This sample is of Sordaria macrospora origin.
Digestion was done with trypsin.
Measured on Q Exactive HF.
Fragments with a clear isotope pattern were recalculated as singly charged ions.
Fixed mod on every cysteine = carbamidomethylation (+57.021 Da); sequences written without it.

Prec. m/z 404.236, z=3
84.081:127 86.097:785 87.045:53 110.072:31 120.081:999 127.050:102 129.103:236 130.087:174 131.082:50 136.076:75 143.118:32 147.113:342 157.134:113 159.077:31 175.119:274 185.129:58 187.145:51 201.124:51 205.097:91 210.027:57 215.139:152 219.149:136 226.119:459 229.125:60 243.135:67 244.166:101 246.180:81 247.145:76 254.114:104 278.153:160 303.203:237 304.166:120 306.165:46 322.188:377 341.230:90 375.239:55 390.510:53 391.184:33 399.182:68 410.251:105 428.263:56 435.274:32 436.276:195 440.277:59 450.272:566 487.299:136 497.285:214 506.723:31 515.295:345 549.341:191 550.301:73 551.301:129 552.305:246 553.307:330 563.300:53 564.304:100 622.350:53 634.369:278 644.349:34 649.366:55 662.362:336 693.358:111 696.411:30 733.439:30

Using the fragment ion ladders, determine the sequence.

Charge 3+ and m/z 404.236 put the neutral mass of the precursor at 1209.686 Da.

The y ladder begins at 19.018 (water plus a proton) and is read from the C-terminus:
y1 147.113: +128.095 = K
y2 246.180: +99.067 = V
y3 303.203: +57.023 = G
y4 450.272: +147.069 = F
y5 549.341: +99.069 = V
y6 696.411: +147.070 = F
From the end of the y ladder to the whole peptide (MH+): 514.28 = an open gap

From a start of one proton (1.007), the b ions read from the N-terminal end:
b? 341.230: +340.223 = an open gap
b? 428.263: +87.033 = S
b? 515.295: +87.032 = S
b? 662.362: +147.067 = F

Sequence with mass gaps: <340.223>SSFVFGVK.

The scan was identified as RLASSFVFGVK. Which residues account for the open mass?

340.223 = RLA (calculated 340.222)
The whole peptide comes to 1209.687 Da, against 1209.686 measured.

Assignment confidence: firm
Marked peaks: 84.081 immonium K-NH3 | 86.097 immonium L/I | 120.081 immonium F | 129.103 y1-H2O | 130.087 y1-NH3 | 131.082 internal AS-CO | 147.113 y1 | 157.134 internal LA-CO | 159.077 internal AS | 185.129 internal LA | 205.097 internal FG | 219.149 internal FV-CO | 246.180 y2 | 247.145 internal FV | 303.203 y3 | 304.166 internal VFG | 341.230 b3 | 410.251 b4-H2O | 428.263 b4 | 450.272 y4 | 487.299 a5 | 497.285 b5-H2O | 515.295 b5 | 549.341 y5 | 634.369 a6 | 644.349 b6-H2O | 662.362 b6 | 696.411 y6